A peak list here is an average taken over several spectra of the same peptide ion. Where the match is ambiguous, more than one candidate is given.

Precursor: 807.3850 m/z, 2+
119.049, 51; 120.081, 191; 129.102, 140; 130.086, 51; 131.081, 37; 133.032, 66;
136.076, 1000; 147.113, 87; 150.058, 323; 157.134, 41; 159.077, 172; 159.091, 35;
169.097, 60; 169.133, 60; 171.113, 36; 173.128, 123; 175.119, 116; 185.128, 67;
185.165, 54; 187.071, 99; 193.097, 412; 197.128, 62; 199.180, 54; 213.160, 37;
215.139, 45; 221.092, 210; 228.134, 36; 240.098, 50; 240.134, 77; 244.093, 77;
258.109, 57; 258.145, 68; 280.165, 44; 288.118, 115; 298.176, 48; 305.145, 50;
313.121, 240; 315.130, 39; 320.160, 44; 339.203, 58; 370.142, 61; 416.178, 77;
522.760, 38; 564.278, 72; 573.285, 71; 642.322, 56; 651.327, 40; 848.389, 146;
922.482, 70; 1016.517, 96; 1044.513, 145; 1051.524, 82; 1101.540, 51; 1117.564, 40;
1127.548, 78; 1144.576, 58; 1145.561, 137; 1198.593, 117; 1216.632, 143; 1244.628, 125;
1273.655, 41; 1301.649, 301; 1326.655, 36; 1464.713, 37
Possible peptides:
#1 TGEQFERPVTVGYM: 99%
PTMs: none; Molecular formula: C71H108N18O23S; Monoisotopic mass: 1612.7555 Da; Intensity explained: 79%; Backbone bonds with an ion: 11 of 13; From protein: DNA-directed RNA polymerase subunit beta (rpoB, P0A8V2); Species: Escherichia coli; Residues whose order the peaks leave open: T1-G2, P8-V9
Labelled peaks:
- Y immonium, 136.076
- internal GY-CO, 193.097
- y(1), 150.058
- b(12), 1301.649
- y(2), 313.121
- internal GY, 221.092
- F immonium, 120.081
- b(2), 159.077
- b(7), 848.389
- b(9), 1044.513
- a(11), 1216.632
- b(10), 1145.561
- b(11), 1244.628
- y(10), 1198.593
- b(3), 288.118
- internal GE, 187.071
- a(9), 1016.517
- y(9), 1051.524
- b(10)-H2O, 1127.548
- b(4), 416.178
- internal TVG-H2O, 240.134
- b(10)-H2O(2+), 564.278
- b(10)(2+), 573.285
- y(8), 922.482
- internal TVG, 258.145
- internal PV, 197.128
- y(3), 370.142
- internal PV-CO, 169.133
- internal EQ, 258.109
- b(12)-H2O(2+), 642.322
- internal EQ-H2O, 240.098
- internal PVT, 298.176
- internal VGY, 320.160
- internal PVT-H2O, 280.165
- a(12), 1273.655
- b(12)(2+), 651.327
- a(10), 1117.564
- internal GEQ, 315.130
- b(9)(2+), 522.760
- a(2), 131.081
- b(13), 1464.713
- y(11), 1326.655

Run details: Organism(s): Escherichia coli. Peptides were fragmented with HCD.